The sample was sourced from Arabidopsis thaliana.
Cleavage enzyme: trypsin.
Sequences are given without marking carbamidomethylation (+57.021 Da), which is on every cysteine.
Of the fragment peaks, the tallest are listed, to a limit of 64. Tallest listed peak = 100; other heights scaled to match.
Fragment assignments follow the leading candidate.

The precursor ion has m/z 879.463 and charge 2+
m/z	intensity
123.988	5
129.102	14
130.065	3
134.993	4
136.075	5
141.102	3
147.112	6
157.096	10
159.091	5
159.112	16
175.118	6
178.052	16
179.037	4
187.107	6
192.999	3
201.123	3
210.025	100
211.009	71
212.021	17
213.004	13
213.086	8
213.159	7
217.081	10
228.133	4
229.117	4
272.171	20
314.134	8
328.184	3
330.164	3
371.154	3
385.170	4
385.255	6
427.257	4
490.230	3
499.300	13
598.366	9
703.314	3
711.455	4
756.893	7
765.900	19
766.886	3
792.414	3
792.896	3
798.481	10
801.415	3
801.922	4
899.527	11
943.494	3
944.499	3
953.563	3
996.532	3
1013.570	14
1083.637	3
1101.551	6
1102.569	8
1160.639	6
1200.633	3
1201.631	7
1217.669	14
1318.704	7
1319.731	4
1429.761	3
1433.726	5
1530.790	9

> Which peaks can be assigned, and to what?
175.118 (y1 +R), 272.171 (y2 +P), 385.255 (y3 +I), 499.300 (y4 +N), 598.366 (y5 +V), 711.455 (y6 +I), 798.481 (y7 +S), 899.527 (y8 +T), 1013.570 (y9 +N), 1160.639 (y10 +F), 1217.669 (y11 +G), 1318.704 (y12 +T), 1433.726 (y13 +D), 1530.790 (y14 +P), 765.900 (y14^2+), 801.415 (y15^2+ +A), 157.096 (b2 +GV), 228.133 (b3 +A), 996.532 (y9-NH3), 1200.633 (y11-NH3), 756.893 (y14-H2O^2+), 792.414 (y15-H2O^2+), 792.896 (y15-NH3^2+), 129.102 (a2), 314.134 (internal PDT), 371.154 (internal PDTG), 385.170 (internal APDT), 801.922 (y15^2+ M+1)

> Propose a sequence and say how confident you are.
GVAPDTGFNTSIVNIPR, 0.99

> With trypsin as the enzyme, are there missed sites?
None present.

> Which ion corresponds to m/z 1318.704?
The ion y12 accounts for m/z 1318.704: the last 12 residues (TGFNTSIVNIPR), charge 1+.

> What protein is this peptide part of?
Protein ENHANCER OF LHP1 1 (EOL1, F4JF14), residues 186 to 202 (other genes whose proteins hold it: 4).